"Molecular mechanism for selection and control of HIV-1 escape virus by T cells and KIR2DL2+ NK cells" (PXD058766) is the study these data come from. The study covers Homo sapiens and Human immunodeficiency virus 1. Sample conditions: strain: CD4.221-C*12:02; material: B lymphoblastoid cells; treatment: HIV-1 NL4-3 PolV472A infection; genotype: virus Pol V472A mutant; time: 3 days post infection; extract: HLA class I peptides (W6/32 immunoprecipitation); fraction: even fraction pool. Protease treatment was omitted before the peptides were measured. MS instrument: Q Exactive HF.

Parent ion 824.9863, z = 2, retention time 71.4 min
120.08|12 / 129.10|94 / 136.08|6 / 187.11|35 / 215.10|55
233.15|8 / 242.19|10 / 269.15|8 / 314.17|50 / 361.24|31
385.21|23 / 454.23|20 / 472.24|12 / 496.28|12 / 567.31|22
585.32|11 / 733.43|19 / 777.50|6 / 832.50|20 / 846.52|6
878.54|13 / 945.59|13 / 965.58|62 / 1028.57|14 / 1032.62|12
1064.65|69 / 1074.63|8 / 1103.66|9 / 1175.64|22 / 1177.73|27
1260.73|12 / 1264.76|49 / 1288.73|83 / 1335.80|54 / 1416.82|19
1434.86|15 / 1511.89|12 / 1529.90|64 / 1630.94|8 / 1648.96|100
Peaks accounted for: {"233.15": "y2 +LT", "361.24": "y3 +K", "777.50": "y6 +RFI", "878.54": "y7 +T", "965.58": "y8 +S", "1064.65": "y9 +V", "1177.73": "y10 +L", "1264.76": "y11 +S", "1335.80": "y12 +A", "1434.86": "y13 +V", "215.10": "b2 +DV", "314.17": "b3 +V", "385.21": "b4 +A", "472.24": "b5 +S", "585.32": "b6 +L", "1028.57": "b10", "1175.64": "b11 +F", "1288.73": "b12 +I", "1416.82": "b13 +K", "1529.90": "b14 +L", "454.23": "b5-H2O", "567.31": "b6-H2O", "1511.89": "b14-H2O", "187.11": "a2", "1260.73": "a12", "1648.96": "precursor", "242.19": "internal IK", "120.08": "immonium F"}
Peptide candidates:
1) DVVASLVSTRFIKLT (prob. 0.99)
Modified residues: none
Protein match: Neogenin (NEO1, Q92859)
Position in protein: 444-458
Protein's organism: Homo sapiens
Residues whose order the peaks leave open: D1-V2